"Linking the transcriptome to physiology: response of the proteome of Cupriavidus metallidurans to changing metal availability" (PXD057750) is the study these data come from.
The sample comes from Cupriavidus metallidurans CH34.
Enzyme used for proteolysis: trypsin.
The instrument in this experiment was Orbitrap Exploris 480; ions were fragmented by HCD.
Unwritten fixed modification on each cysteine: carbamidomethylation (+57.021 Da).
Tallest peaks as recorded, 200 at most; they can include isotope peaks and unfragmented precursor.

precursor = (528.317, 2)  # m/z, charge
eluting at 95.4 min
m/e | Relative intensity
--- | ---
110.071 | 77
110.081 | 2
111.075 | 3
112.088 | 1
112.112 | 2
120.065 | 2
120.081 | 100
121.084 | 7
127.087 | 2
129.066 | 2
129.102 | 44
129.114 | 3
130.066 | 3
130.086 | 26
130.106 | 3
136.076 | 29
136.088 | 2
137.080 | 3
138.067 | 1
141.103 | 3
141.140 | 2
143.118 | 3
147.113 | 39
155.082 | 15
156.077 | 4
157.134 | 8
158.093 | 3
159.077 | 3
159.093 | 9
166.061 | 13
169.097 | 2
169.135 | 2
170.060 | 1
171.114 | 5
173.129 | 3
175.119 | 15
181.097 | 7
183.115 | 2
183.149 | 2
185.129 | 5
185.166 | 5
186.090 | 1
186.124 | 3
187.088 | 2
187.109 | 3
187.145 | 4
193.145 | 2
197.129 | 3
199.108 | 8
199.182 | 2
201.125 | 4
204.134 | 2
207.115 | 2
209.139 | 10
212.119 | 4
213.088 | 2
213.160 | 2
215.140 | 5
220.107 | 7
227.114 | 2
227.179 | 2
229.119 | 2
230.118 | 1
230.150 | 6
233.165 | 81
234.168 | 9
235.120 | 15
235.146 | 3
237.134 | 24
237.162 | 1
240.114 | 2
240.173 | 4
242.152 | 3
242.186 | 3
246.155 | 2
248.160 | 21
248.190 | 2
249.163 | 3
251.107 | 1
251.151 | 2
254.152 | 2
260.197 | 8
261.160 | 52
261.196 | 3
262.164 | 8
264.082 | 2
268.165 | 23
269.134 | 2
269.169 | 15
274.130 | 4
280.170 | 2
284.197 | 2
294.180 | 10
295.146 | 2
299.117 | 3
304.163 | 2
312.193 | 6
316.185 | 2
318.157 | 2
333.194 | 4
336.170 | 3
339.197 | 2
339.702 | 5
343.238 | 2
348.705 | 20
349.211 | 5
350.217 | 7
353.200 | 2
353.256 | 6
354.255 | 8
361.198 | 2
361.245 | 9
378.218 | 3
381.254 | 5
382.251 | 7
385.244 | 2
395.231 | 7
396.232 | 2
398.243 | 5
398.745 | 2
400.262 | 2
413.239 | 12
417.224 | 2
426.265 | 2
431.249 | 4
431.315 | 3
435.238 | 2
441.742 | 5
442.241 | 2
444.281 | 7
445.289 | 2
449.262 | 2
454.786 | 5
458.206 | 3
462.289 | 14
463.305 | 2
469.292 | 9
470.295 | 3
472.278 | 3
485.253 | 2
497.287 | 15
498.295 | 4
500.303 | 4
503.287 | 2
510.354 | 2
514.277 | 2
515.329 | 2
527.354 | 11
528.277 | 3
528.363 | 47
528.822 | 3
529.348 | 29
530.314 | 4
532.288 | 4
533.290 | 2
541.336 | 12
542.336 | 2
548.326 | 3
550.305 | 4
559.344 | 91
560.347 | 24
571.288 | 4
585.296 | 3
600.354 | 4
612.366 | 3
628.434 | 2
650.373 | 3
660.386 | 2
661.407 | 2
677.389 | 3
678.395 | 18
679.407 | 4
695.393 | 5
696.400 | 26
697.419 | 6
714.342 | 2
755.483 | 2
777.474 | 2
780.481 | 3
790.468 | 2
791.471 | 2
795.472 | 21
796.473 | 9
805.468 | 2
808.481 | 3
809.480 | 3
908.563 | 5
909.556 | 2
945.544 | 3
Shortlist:
- FLVHPTLTK, 0.99
Formula: C51H82N12O12
Monoisotopic mass: 1054.6175 Da
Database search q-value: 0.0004
Protein match: Aminotransferase (DegT/DnrJ/EryC1/StrS-family) (Rmet_2724, Q1LJS9)
Protein's organism: Cupriavidus metallidurans
Observed mass: 1054.619 Da
Order not shown by the fragments: none
Assignments: 120.081 = immonium F, 559.344 = y(5), 233.165 = a(2), 110.071 = immonium H, 261.160 = b(2), 129.102 = y(1)-H2O, 147.113 = y(1), 696.400 = y(6), 130.086 = y(1)-NH3, 560.347 = y(5) 13C, 237.134 = int(VH), 248.160 = y(2), 795.472 = y(7), 348.705 = y(6)^2+, 678.395 = y(6)-H2O, 497.287 = b(4), 235.120 = int(HP), 462.289 = y(4), 413.239 = int(PTLT), 541.336 = y(5)-H2O, 209.139 = int(VH-CO), 294.180 = int(PTL-H2O), 234.168 = a(2) 13C, 469.292 = a(4), 361.245 = y(3), 796.473 = y(7) 13C, 199.108 = int(PT), 262.164 = b(2) 13C, 444.281 = y(4)-H2O, 350.217 = int(LVH), 121.084 = immonium F 13C, 181.097 = int(PT-H2O), 230.150 = y(2)-H2O, 312.193 = int(PTL), 339.702 = y(6)-H2O^2+, 171.114 = int(PT-CO), 908.563 = y(8), 215.140 = int(TL), 695.393 = b(6), 454.786 = y(8)^2+, 185.166 = int(LV-CO), 398.243 = y(7)^2+, 498.295 = b(4) 13C, 187.145 = int(TL-CO), 470.295 = a(4) 13C, 111.075 = immonium H 13C, 249.163 = y(2) 13C, 197.129 = int(TL-H2O), 790.468 = b(7)-H2O, 343.238 = y(3)-H2O, 542.336 = y(5)-H2O 13C, 316.185 = int(TLT), 398.745 = y(7)^2+ 13C, 213.160 = int(LV), 791.471 = b(7)-H2O 13C